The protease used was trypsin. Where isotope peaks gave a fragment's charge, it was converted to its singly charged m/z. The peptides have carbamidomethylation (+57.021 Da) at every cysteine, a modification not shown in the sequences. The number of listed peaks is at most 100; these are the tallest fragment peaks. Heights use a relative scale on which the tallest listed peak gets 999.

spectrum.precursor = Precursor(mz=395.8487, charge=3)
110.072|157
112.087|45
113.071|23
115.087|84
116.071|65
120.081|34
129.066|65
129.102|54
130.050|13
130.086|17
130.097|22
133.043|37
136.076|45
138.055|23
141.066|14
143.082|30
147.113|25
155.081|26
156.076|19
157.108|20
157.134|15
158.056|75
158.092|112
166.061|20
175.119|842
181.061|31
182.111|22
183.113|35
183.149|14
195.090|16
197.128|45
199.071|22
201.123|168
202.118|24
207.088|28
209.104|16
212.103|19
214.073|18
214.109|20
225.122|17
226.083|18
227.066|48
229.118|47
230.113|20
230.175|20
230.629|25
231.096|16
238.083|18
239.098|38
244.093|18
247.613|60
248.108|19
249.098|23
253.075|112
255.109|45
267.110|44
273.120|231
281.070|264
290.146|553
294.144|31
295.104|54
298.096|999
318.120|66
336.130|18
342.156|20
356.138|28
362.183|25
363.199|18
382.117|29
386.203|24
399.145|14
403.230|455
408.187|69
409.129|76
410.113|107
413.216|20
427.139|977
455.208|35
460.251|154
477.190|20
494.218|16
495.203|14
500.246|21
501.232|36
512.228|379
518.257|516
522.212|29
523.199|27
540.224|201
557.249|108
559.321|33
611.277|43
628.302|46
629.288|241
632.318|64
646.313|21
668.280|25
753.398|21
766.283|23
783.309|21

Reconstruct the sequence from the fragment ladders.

For precursor m/z 395.8487 and charge 3+: neutral mass 1184.524 Da.

With water plus a proton (19.018) as the starting point, the y ladder from the C-terminus reads:
y1 175.119: +156.101 = R
y2 290.146: +115.027 = D
y3 403.230: +113.084 = L/I
y4 518.257: +115.027 = D
y5 646.313: +128.056 = Q
Delta mass, final y ion to intact peptide (MH+): 539.22 = a gap, not read here

b series | from N-terminus | start H+ (1.007):
b2 298.096: +297.089 = a gap, perhaps C(+57.02) + H
b3 427.139: +129.043 = E
b4 540.224: +113.085 = L/I
b5 668.280: +128.056 = Q
b6 783.309: +115.029 = D
Between the last b ion and the whole peptide (MH+ - H2O): 384.21 = a gap, not read here

Putting the steps together: <gap 297.089>ELQDLDR. This is not a full sequence. L = Leu or Ile.

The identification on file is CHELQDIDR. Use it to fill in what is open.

297.089 Da is C[Carbamidomethyl]H, whose residues add up to 297.090.
Peptide mass: 1184.524 Da (calculated).

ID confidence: confident
Matched peaks: 298.096 [b2+], 427.139 [b3+], 175.119 [y1+], 290.146 [y2+], 518.257 [y4+], 403.230 [y3+], 512.228 [a4+], 629.288 [y5-NH3+], 273.120 [y2-NH3+], 540.224 [b4+], 201.123 [int DI-CO], 110.072 [imm H], 158.092 [y1-NH3+], 409.129 [b3-H2O+], 229.118 [int DI], 628.302 [y5-H2O+], 112.087 [imm R-NH3], 267.110 [int HE], 133.043 [a1+], 501.232 [y4-NH3+], 522.212 [b4-H2O+], 668.280 [b5+], 386.203 [y3-NH3+], 202.118 [y3++], 766.283 [b6-NH3+], 249.098 [int HE-H2O], 500.246 [y4-H2O+], 783.309 [b6+], 646.313 [y5+], 157.108 [y1-H2O+], 244.093 [int QD], 214.073 [b3++], 399.145 [a3+]